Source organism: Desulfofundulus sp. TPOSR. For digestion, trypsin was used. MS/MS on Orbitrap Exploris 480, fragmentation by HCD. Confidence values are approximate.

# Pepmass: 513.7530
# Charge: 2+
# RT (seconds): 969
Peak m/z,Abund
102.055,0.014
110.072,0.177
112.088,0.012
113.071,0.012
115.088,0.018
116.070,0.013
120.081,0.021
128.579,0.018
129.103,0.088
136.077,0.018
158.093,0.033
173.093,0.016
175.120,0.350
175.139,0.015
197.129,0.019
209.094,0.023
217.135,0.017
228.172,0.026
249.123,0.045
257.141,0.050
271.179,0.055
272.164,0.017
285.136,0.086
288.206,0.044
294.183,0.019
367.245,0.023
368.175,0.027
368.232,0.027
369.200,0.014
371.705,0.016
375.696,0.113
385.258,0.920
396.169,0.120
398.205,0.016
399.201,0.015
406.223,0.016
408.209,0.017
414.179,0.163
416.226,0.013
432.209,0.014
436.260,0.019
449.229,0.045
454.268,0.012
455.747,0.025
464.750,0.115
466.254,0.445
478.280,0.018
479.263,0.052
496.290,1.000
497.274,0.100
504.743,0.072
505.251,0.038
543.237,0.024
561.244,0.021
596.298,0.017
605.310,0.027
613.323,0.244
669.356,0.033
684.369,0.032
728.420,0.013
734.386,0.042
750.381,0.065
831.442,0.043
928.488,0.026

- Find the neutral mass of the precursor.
  1025.491 Da. Working: subtract the proton mass 1.00728 from the m/z, then multiply by 2.

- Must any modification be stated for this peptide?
  The answer is no.

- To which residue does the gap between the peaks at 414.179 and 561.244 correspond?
  Gap of 147.065 observed, consistent with residue mass 147.068 for phenylalanine (F).

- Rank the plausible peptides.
  EFHFPGHR - confident

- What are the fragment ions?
  m/z 102.06: a1
m/z 110.07: immonium H
m/z 112.09: immonium R-NH3
m/z 120.08: immonium F
m/z 158.09: y1-NH3
m/z 175.12: y1
m/z 249.12: a2
m/z 369.20: y3
m/z 375.70: y6^2
m/z 396.17: b3-H2O
m/z 414.18: b3
m/z 449.23: y7^2
m/z 466.25: y4
m/z 504.74: prec-H2O^2
m/z 543.24: b4-H2O
m/z 561.24: b4
m/z 596.30: y5-NH3
m/z 613.32: y5
m/z 750.38: y6